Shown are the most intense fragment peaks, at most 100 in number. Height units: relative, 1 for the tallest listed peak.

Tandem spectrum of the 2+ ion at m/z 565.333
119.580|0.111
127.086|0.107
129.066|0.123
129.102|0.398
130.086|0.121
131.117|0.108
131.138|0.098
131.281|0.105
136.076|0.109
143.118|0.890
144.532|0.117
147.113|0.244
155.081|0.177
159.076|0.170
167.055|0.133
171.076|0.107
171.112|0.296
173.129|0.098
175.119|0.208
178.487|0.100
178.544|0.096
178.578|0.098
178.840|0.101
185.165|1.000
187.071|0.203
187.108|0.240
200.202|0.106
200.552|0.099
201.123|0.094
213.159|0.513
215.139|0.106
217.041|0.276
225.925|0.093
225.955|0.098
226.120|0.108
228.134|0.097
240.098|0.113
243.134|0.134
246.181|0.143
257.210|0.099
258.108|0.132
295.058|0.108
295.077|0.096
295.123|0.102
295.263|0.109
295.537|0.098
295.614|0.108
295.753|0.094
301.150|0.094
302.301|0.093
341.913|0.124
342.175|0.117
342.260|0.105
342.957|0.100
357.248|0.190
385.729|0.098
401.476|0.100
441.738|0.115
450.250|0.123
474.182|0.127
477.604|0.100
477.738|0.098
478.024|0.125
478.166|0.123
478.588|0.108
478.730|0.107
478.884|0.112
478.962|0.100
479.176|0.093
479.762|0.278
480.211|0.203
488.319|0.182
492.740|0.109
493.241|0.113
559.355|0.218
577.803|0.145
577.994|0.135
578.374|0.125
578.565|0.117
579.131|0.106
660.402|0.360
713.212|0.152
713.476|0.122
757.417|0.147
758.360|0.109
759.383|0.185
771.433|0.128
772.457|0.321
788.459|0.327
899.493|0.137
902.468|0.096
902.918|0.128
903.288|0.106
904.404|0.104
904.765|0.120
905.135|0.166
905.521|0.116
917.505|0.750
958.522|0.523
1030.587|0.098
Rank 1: VLEQTAK[+114.0429]VK 0.99
Chemical formula: C49H88N14O16; Calculated mass: 1128.6503 Da; Intensity explained: 29%; Backbone bonds with an ion: 8 of 8; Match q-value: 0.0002; Protein match: Swi snf complex protein (A0A0F7STE5); Position in protein: 711-719; Taxon: Phaffia rhodozyma
Matched peaks: {"147.113": "y1", "246.181": "y2", "488.319": "y3", "559.355": "y4", "660.402": "y5", "788.459": "y6", "917.505": "y7", "1030.587": "y8", "213.159": "b2", "129.102": "y1-H2O", "130.086": "y1-NH3", "771.433": "y6-NH3", "385.729": "y6-H2O^2", "899.493": "y7-H2O", "450.250": "y7-H2O^2", "185.165": "a2", "301.150": "QTA internal"}

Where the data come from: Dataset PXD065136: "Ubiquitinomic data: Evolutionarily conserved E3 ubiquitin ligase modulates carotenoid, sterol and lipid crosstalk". The sample was obtained from Phaffia rhodozyma. Experimental condition: strain: CBS 6938; genotype: wild type; material: cells; time: 12 h culture; extract: K-ε-GG ubiquitin remnant peptide enrichment. Digestion: trypsin. Fragment spectra were generated by HCD and measured on Q Exactive HF-X.